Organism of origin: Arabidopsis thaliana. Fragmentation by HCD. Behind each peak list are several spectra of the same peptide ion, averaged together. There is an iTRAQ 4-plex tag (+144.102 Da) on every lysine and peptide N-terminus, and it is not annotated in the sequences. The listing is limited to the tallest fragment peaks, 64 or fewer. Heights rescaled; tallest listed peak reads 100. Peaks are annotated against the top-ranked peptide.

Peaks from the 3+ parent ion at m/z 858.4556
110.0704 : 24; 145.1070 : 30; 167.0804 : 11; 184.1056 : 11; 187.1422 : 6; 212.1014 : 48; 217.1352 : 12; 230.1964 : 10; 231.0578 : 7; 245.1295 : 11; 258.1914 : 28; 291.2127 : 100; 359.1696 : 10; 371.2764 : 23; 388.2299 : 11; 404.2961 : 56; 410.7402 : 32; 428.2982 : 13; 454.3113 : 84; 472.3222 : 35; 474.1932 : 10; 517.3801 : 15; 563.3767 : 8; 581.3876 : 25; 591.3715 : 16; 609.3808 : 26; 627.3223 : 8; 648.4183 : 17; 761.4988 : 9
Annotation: 291.21 = y1; 404.30 = y2; 517.38 = y3; 648.42 = y4; 761.50 = y5; 258.19 = b1; 371.28 = b2; 472.32 = b3; 609.38 = b4; 410.74 = b6²⁺; 627.32 = b10²⁺; 454.31 = b3-H2O; 591.37 = b4-H2O; 230.20 = a1; 581.39 = a4; 184.11 = internal PN-CO; 212.10 = internal PN; 217.14 = internal IM-CO; 231.06 = internal DN(deam); 245.13 = internal IM; 359.17 = internal PNF; 474.19 = internal PNFN(deam); 110.07 = Imm-H; 145.11 = cleaved tag
Match: IITHPNFN(deam)GNTLDN(deam)DIMLIK (low) or IITHPNFN(deam)GN(deam)TLDNDIMLIK (very low) or IITHPNFNGN(deam)TLDN(deam)DIMLIK (very low)
Same sequence; the site is what is uncertain.